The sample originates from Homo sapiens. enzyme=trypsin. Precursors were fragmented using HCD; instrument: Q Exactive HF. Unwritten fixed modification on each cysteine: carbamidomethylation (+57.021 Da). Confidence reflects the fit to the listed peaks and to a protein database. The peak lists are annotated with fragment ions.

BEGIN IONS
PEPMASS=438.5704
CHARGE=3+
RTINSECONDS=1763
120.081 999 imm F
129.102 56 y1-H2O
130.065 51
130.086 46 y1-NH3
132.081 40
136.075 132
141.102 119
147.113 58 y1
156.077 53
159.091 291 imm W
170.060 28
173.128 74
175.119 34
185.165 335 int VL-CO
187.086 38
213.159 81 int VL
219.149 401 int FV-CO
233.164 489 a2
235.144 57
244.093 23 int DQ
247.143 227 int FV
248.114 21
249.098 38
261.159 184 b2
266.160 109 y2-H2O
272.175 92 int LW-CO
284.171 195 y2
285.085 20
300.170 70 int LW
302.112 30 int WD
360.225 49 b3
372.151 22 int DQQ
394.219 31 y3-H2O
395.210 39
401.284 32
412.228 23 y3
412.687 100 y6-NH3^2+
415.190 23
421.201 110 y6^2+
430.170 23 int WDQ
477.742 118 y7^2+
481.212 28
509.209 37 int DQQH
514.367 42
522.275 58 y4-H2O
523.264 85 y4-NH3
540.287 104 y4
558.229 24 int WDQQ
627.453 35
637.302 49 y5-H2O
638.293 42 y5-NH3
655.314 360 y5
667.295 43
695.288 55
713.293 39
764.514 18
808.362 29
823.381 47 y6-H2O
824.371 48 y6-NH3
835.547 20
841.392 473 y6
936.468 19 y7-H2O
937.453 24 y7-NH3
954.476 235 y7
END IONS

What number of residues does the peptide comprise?
The peptide has 10 residues.

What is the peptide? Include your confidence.
LFVLWDQQHK - very strong, 99%

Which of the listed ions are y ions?
y1, y2, y3, y4, y5, y6 and y7.

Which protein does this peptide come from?
Plasma protease C1 inhibitor (SERPING1, P05155), residues 478 to 487.

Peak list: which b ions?
b2 and b3.

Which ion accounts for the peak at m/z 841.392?
m/z 841.392, ion y6, the last 6 residues (WDQQHK), charge 1+.